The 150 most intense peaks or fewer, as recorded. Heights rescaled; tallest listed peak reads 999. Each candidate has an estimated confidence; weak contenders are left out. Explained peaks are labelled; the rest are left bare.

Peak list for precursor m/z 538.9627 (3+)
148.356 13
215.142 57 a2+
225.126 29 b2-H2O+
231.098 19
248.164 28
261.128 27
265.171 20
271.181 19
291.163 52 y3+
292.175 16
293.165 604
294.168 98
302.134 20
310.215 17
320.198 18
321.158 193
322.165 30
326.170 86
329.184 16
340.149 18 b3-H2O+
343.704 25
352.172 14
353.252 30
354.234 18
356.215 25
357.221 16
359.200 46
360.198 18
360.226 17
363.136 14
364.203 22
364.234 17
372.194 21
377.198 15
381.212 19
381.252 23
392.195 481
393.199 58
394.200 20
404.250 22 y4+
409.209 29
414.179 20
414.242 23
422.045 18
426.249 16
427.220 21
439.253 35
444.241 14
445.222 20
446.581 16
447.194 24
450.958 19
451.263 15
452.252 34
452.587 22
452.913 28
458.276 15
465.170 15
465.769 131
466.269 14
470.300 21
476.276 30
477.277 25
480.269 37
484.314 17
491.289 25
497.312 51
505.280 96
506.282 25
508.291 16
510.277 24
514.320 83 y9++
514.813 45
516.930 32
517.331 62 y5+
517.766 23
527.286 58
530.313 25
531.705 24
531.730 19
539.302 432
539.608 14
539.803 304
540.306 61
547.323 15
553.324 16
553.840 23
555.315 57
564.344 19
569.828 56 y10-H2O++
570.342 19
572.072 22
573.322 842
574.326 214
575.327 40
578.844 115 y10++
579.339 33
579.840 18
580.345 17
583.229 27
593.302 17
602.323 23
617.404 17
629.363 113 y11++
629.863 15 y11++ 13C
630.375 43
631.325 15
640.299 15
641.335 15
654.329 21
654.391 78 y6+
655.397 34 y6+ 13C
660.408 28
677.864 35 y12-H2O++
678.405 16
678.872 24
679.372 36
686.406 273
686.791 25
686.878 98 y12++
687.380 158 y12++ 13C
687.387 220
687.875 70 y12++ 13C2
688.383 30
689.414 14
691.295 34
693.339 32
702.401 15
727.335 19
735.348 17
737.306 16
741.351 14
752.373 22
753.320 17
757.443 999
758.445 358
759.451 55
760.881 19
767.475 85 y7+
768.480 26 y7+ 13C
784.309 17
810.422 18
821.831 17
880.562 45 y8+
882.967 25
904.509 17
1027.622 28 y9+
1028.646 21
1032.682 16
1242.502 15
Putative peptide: EIDTEFILHLLSGK 0.90
Formula: C74H119N17O23; Monoisotopic mass: 1613.8665 Da; Precursor error: -0.1 ppm; Bond coverage: 10 of 13; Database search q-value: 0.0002; Measured neutral mass: 1613.866 Da; Residues whose order the peaks leave open: E1-I2, S12-K14

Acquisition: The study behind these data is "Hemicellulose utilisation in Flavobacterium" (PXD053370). The sample was sourced from Flavobacterium sp. F52. The sample: strain: DSM2064 (UW101); material: whole cells; medium: minimal A medium with xyloglucan. Peptides were generated by digestion with trypsin. The experiment used Orbitrap Fusion as its mass spectrometer.